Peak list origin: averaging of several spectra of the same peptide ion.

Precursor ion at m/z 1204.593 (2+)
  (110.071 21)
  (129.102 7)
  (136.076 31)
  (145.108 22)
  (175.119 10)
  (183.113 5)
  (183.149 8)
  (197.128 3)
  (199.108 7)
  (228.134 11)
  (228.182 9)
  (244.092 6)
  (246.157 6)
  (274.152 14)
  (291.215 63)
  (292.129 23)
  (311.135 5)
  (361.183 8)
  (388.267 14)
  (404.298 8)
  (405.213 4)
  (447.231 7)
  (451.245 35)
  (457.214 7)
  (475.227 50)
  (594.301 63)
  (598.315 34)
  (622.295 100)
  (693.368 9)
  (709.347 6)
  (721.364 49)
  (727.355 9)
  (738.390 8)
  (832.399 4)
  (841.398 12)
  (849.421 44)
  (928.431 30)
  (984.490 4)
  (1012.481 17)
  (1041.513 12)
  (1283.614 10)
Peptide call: (+144.10)-ESNFVQYINQLSNEFC(+57.02)K(+144.10) [0.99]
Mods: an iTRAQ 4-plex tag on the N-terminus, carbamidomethylation on C16 and an iTRAQ 4-plex tag on K17
Chemical formula: C101[13C]6H162N26[15N]2O33S
Explained intensity: 87%
Bond coverage: 15 of 16
What each peak is:
m/z 136.076: Imm-Y
m/z 145.108: tag ion
m/z 228.134: int(VQ)
m/z 244.092: int(NE)
m/z 246.157: a1
m/z 274.152: b1
m/z 291.215: y1
m/z 292.129: int(QY)
m/z 361.183: b2
m/z 405.213: int(QYI)
m/z 447.231: a3
m/z 451.245: y2
m/z 457.214: b3-18
m/z 475.227: b3
m/z 594.301: a4
m/z 598.315: y3
m/z 622.295: b4
m/z 693.368: a5
m/z 709.347: y4-18
m/z 721.364: b5
m/z 727.355: y4
m/z 832.399: b6-17
m/z 841.398: y5
m/z 849.421: b6
m/z 928.431: y6
m/z 984.490: a7
m/z 1012.481: b7
m/z 1041.513: y7
m/z 1283.614: y9

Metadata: Taxonomy: Plasmodium falciparum. Precursors were fragmented using HCD.